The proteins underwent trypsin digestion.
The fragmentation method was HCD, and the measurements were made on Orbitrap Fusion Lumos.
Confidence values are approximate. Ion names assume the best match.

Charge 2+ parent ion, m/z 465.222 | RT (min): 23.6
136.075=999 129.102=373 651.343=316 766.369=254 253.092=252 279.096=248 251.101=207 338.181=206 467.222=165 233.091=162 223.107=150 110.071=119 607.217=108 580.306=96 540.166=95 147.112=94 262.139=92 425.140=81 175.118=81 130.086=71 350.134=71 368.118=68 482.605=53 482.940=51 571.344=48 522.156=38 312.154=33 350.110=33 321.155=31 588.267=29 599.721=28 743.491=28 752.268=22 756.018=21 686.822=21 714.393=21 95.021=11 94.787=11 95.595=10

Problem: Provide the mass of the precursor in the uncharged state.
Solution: 928.429 Da = 2 × (m/z − 1.00728).

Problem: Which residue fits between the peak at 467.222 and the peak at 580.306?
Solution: A gap of 113.084 fits leucine or isoleucine (L/I), residue mass 113.084.

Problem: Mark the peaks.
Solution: {"175.118": "y1 +R", "338.181": "y2 +Y", "467.222": "y3 +E", "580.306": "y4 +I", "651.343": "y5 +A", "766.369": "y6 +D", "279.096": "b2 +YD", "350.134": "b3 +A", "321.155": "y2-NH3", "251.101": "a2", "136.075": "Imm-Y"}

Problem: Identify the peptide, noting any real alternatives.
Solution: YDAIEYR [99%]

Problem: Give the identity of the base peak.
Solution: Peak at m/z 136.075, assigned Imm-Y: the immonium ion of tyrosine.

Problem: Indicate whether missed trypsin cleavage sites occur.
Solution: None were missed.